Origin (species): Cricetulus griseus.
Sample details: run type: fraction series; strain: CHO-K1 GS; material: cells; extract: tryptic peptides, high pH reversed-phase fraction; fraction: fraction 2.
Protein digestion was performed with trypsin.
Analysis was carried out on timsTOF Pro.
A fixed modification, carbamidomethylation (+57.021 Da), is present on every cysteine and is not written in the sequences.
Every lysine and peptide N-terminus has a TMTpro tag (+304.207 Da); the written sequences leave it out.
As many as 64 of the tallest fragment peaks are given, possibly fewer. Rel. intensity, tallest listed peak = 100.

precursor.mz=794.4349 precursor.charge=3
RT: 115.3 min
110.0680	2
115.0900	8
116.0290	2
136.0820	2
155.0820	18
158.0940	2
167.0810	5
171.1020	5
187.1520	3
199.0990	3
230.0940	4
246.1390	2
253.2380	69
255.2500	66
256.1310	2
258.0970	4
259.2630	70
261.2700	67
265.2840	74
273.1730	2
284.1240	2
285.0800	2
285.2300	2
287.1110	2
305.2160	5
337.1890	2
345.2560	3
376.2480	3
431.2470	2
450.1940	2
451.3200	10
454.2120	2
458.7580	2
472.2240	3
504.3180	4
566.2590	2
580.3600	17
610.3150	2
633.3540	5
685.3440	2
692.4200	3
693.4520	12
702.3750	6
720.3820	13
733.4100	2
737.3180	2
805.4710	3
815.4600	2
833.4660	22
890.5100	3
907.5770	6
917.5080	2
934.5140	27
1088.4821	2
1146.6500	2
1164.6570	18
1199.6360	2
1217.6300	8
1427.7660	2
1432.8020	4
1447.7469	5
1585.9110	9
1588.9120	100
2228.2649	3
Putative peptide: AQESLTPGEPCITLEK, confident
Monoisotopic mass: 2380.2805 Da
Mass error: +1.0 ppm
Cleavages seen: 10 of 15
Protein: URB2 ribosome biogenesis 2 homolog (S. cerevisiae) (Urb2, G3GX18)
Species: Cricetulus griseus
Stretches of unproven order: Q2-E3, P7-E9, P10-C11, I12-T13
Peak assignments: 256.1310 is internal TPG | 284.1240 is internal PGE | 305.2160 is tag ion | 376.2480 is b1 | 451.3200 is y1 | 472.2240 is internal PCIT | 580.3600 is y2 | 633.3540 is b3 | 693.4520 is y3 | 702.3750 is b4-H2O | 720.3820 is b4 | 805.4710 is a5 | 815.4600 is b5-H2O | 833.4660 is b5 | 907.5770 is y5 | 934.5140 is b6 | 1146.6500 is y7-H2O | 1164.6570 is y7 | 1217.6300 is b9